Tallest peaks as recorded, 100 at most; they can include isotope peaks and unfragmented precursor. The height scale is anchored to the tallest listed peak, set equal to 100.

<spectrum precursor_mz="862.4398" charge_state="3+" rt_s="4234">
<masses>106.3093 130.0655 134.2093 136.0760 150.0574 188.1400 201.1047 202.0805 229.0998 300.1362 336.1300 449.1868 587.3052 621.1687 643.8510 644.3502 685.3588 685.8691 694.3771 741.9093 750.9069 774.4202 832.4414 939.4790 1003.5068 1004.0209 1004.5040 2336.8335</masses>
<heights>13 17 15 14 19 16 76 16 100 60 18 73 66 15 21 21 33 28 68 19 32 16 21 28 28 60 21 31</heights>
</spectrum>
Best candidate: NIGSNRPLSPHITIYSWSLPMAM, 90%
Modifications: none | Theoretical neutral mass: 2584.2930 Da | Precursor mass error: +1.8 ppm | Cleavages seen: 8 of 22 | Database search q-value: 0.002 | Protein match: Succinate dehydrogenase cytochrome b560 subunit, mitochondrial (SDHC, Q99643) | Protein positions: 45-67 | Protein's organism: Homo sapiens | Termini: one end was not made by the enzyme | Order not fixed by the main ion series: N1-S9, P10-H11, S16-L19, P20-A22
Peak identities:
136.0760 imm(Y)
150.0574 y1
201.1047 int(PM-28)
202.0805 int(SN)
229.0998 int(PM)
300.1362 int(PMA)
449.1868 y4
587.3052 b11^2
643.8510 b12^2
644.3502 b12^2 M+1
685.3588 b13-18^2
685.8691 b13-17^2
694.3771 b13^2
741.9093 b14-18^2
750.9069 b14^2
832.4414 b15^2
939.4790 b9
1003.5068 b18-18^2
1004.0209 b18-17^2

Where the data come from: The material is from Homo sapiens. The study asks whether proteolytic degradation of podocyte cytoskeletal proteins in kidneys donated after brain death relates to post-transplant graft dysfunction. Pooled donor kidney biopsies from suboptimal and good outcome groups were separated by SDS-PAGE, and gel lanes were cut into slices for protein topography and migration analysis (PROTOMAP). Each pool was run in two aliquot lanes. Recorded for this sample: run type: fraction series; material: kidney cortex biopsy, pooled; fraction: gel slice 23. The digesting enzyme was trypsin. Instrument | Q Exactive HF.